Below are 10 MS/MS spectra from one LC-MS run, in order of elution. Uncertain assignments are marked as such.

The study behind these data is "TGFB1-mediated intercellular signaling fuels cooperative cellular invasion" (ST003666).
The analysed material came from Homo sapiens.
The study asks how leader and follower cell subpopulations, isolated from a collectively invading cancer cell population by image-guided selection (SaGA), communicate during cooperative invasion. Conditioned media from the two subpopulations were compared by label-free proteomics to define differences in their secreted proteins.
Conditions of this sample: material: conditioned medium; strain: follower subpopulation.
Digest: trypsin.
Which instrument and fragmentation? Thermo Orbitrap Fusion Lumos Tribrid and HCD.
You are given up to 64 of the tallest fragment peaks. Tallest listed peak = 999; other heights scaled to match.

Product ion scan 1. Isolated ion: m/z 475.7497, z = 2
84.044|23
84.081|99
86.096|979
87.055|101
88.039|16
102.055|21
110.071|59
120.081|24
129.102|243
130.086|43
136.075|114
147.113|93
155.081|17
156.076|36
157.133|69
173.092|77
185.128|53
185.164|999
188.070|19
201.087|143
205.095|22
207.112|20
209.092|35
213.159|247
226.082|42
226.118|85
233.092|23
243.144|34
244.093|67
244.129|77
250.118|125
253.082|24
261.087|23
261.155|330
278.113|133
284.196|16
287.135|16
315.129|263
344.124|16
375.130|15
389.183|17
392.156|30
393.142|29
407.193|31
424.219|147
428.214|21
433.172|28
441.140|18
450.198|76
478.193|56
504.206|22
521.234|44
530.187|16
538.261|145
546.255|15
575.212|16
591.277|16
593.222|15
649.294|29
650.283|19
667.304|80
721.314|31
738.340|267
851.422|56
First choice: VLAENYNK (prob. 0.99)
Marked peaks:
mz,ion
84.044,E-H2O immonium
84.081,K-NH3 immonium
86.096,L/I immonium
87.055,N immonium
102.055,E immonium
129.102,y1-H2O
130.086,y1-NH3
136.075,Y immonium
147.113,y1
157.133,int(LA-CO)
173.092,int(AE-CO)
185.128,int(LA)
185.164,a2
201.087,int(AE)
213.159,b2
226.082,int(EN-H2O)
243.144,y2-H2O
244.093,int(EN)
244.129,y2-NH3
250.118,int(NY-CO)
261.155,y2
278.113,int(NY)
284.196,b3
315.129,int(AEN)
392.156,int(NYN)
407.193,y3-NH3
424.219,y3
428.214,int(LAEN)
478.193,int(AENY)
521.234,y4-NH3
538.261,y4
649.294,y5-H2O
650.283,y5-NH3
667.304,y5
721.314,y6-NH3
738.340,y6
851.422,y7

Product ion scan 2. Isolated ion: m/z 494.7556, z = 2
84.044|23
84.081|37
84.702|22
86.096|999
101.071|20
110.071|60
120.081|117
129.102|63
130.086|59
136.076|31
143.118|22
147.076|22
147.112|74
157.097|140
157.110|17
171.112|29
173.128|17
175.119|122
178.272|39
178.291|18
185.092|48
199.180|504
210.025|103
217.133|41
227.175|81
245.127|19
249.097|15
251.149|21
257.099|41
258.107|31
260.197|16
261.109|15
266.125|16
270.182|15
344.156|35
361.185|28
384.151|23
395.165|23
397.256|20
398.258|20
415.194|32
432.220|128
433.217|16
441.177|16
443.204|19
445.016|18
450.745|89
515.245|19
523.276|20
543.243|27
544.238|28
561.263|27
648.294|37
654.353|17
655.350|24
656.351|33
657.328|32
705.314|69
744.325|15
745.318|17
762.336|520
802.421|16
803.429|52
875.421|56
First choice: LLGGSEAGER (prob. 0.99)
Marked peaks:
mz,ion
84.044,E-H2O immonium
86.096,L/I immonium
143.118,int(LG-CO)
171.112,int(LG)
175.119,y1
199.180,a2
227.175,b2
258.107,int(EAG)
344.156,y3-NH3
361.185,y3
415.194,y4-NH3
432.220,y4
544.238,y5-NH3
561.263,y5
648.294,y6
705.314,y7
744.325,y8-H2O
745.318,y8-NH3
762.336,y8
875.421,y9

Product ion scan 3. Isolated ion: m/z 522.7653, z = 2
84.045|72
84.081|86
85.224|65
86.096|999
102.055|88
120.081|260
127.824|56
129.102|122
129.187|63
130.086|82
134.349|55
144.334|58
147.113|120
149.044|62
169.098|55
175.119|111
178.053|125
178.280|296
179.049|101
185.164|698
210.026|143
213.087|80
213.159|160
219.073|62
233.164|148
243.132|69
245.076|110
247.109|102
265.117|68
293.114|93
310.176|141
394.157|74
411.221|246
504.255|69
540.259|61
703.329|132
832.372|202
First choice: LVEYETYK (prob. 0.99)
Marked peaks:
mz,ion
84.045,E-H2O immonium
84.081,K-NH3 immonium
86.096,L/I immonium
102.055,E immonium
129.102,y1-H2O
130.086,y1-NH3
147.113,y1
185.164,a2
213.159,b2
247.109,int(TY-H2O)
265.117,int(TY)
293.114,int(EY)
310.176,y2
411.221,y3
703.329,y5
832.372,y6

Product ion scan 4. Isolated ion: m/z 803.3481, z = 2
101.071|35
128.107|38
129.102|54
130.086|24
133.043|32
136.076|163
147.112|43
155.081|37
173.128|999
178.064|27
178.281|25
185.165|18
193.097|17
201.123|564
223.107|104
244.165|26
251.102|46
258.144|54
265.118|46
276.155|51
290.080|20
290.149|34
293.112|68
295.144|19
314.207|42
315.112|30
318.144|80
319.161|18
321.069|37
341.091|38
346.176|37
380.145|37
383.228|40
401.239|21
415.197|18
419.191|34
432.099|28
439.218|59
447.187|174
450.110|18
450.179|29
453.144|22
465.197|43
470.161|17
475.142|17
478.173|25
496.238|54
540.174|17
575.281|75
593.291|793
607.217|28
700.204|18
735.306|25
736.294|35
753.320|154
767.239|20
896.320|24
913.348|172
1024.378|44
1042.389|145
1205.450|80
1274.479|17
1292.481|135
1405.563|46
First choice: TVISYEC(+57.02)C(+57.02)PGYEK (prob. 0.99)
Marked peaks:
mz,ion
129.102,y1-H2O
130.086,y1-NH3
133.043,C(cam) immonium
136.076,Y immonium
147.112,y1
155.081,int(PG)
173.128,a2
201.123,b2
223.107,int(SY-CO)
251.102,int(SY)
258.144,y2-H2O
265.118,int(YE-CO)
276.155,y2
290.080,int(EC(+57.02))
293.112,int(YE)
314.207,b3
315.112,int(C(+57.02)PG)
318.144,int(PGY)
321.069,int(C(+57.02)C(+57.02))
380.145,int(SYE)
383.228,b4-H2O
401.239,b4
432.099,int(EC(+57.02)C(+57.02)-H2O)
439.218,y3
447.187,int(PGYE)
450.110,int(EC(+57.02)C(+57.02))
453.144,int(YEC(+57.02))
475.142,int(C(+57.02)C(+57.02)PG)
478.173,int(C(+57.02)PGY)
496.238,y4
540.174,int(SYEC(+57.02))
575.281,y5-H2O
593.291,y5
735.306,y6-H2O
736.294,y6-NH3
753.320,y6
896.320,y7-NH3
913.348,y7
1024.378,y8-H2O
1042.389,y8
1205.450,y9
1274.479,y10-H2O
1292.481,y10
1405.563,y11

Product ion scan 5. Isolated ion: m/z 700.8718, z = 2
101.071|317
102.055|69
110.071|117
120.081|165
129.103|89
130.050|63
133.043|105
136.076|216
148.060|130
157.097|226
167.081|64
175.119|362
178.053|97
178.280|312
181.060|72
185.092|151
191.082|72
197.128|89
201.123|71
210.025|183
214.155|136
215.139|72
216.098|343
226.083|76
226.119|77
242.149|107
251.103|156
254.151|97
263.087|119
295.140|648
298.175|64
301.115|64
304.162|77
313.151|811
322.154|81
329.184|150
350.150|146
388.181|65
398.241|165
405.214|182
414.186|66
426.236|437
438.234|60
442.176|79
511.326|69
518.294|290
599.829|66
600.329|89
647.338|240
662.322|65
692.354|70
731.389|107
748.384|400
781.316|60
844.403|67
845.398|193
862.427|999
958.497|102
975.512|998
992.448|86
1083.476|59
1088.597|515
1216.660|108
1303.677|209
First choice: PSQLLNTELTER (prob. 0.99)
Marked peaks:
mz,ion
101.071,Q immonium
102.055,E immonium
157.097,a2
167.081,b2-H2O
175.119,y1
185.092,b2
197.128,int(LT-H2O)
214.155,int(QL-CO)
215.139,int(LT)
216.098,int(SQ)
242.149,int(QL)
295.140,b3-H2O
304.162,y2
313.151,b3
329.184,int(SQL)
388.181,y3-NH3
398.241,a4
405.214,y3
426.236,b4
518.294,y4
599.829,y10-H2O(2+)
600.329,y10-H2O(2+) iso1
647.338,y5
692.354,precursor-NH3(2+)
748.384,y6
845.398,y7-NH3
862.427,y7
975.512,y8
1088.597,y9
1216.660,y10
1303.677,y11

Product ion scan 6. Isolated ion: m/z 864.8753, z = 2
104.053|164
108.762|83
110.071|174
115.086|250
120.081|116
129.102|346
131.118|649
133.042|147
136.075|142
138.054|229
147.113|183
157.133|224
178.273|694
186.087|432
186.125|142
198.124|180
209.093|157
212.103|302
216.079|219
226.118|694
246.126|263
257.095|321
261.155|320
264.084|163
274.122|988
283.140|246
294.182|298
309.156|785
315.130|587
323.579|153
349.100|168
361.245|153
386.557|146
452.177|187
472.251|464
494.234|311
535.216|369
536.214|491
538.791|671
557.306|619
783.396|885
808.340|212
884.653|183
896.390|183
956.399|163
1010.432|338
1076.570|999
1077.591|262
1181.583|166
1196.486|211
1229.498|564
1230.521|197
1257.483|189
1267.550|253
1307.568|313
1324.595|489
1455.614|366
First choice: LC(+57.02)MGSGLNLC(+57.02)EPNNK plus a sodium ion in place of a proton (+21.982 Da), site not determined (prob. 0.90)
Marked peaks:
mz,ion
104.053,M immonium
129.102,y1-H2O
133.042,C(cam) immonium
147.113,y1
246.126,a2
261.155,y2
274.122,b2
349.100,int(C(+57.02)MG)
472.251,y4
808.340,y14(2+)
896.390,y7
1010.432,y8
1257.483,b11
1267.550,y11
1307.568,y12-NH3
1324.595,y12
1455.614,y13

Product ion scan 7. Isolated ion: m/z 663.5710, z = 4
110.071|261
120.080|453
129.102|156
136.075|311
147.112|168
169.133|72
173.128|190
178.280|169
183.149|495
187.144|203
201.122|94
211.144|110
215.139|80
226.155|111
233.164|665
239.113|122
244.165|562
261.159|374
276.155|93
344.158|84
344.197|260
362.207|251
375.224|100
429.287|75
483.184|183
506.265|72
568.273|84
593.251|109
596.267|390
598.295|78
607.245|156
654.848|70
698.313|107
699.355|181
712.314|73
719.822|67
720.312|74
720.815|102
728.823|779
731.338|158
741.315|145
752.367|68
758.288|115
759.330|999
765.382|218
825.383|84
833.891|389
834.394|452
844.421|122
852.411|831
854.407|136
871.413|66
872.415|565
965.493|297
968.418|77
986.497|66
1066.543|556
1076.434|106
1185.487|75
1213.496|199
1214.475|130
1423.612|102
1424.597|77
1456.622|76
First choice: THEDLYIIPIPNC(+57.02)DRN(+0.98)GNFHPK (prob. 0.85)
Marked peaks:
mz,ion
110.071,H immonium
120.080,F immonium
129.102,y1-H2O
136.075,Y immonium
147.112,y1
183.149,int(IP-CO)
211.144,int(IP)
226.155,y2-H2O
239.113,b2
244.165,y2
483.184,b4
568.273,a5
596.267,b5
699.355,y6
719.822,y12-H2O(2+)
720.312,y12-NH3(2+)
720.815,y12-NH3(2+) iso1
728.823,y12(2+)
731.338,a6
741.315,b6-H2O
758.288,int(PNC(+57.02)DRN(+0.98))
759.330,b6
825.383,y14-NH3(2+)
833.891,y14(2+)
834.394,y14(2+) iso1
844.421,a7
854.407,b7-H2O
872.415,b7

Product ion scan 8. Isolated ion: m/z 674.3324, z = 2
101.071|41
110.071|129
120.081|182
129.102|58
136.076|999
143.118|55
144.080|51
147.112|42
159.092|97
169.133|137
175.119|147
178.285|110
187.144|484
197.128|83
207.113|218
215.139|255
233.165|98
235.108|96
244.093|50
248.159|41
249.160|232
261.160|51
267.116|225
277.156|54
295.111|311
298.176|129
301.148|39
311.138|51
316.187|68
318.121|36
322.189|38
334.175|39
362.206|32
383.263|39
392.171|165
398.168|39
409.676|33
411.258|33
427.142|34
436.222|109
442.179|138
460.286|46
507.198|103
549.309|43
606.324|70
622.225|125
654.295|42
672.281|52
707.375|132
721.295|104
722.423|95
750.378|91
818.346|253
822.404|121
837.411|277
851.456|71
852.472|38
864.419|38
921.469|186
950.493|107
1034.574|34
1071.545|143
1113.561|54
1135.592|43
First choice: AYYLSGEEIFR (prob. 0.80)
Marked peaks:
mz,ion
120.081,F immonium
136.076,Y immonium
175.119,y1
207.113,a2
235.108,b2
322.189,y2
398.168,b3
750.378,y6
837.411,y7
950.493,y8
1113.561,y9

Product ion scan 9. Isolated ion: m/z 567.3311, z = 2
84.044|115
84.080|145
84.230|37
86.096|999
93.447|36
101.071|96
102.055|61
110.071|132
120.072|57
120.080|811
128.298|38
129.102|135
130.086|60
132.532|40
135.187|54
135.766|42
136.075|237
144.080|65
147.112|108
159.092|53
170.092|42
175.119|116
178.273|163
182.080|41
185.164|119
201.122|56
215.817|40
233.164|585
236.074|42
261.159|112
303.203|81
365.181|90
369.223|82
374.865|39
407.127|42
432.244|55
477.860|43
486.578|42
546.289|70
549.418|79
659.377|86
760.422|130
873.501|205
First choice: FILTLNEGVK (prob. 0.99)
Marked peaks:
mz,ion
84.044,E-H2O immonium
84.080,K-NH3 immonium
86.096,L/I immonium
102.055,E immonium
120.080,F immonium
129.102,y1-H2O
130.086,y1-NH3
147.112,y1
233.164,a2
261.159,b2
303.203,y3
432.244,y4
546.289,y5
659.377,y6
760.422,y7
873.501,y8

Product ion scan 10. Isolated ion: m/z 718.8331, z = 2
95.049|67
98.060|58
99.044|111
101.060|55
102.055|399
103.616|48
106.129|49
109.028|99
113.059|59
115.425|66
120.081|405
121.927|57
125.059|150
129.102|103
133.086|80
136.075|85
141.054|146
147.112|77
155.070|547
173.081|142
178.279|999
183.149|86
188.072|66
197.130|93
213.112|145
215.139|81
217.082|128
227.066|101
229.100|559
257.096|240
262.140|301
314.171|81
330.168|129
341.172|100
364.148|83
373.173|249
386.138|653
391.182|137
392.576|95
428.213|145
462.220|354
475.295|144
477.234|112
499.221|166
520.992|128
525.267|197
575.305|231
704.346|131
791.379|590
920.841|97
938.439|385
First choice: C(+39.99)LELFSELAEDK (prob. 0.75)
Marked peaks:
mz,ion
102.055,E immonium
120.081,F immonium
129.102,y1-H2O
147.112,y1
217.082,int(SE)
229.100,a2
257.096,b2
262.140,y2
314.171,int(ELA)
330.168,int(SEL)
364.148,int(FSE)
373.173,y3-H2O
386.138,b3
391.182,y3
462.220,y4
477.234,int(ELFS)
499.221,b4
575.305,y5
704.346,y6
791.379,y7
938.439,y8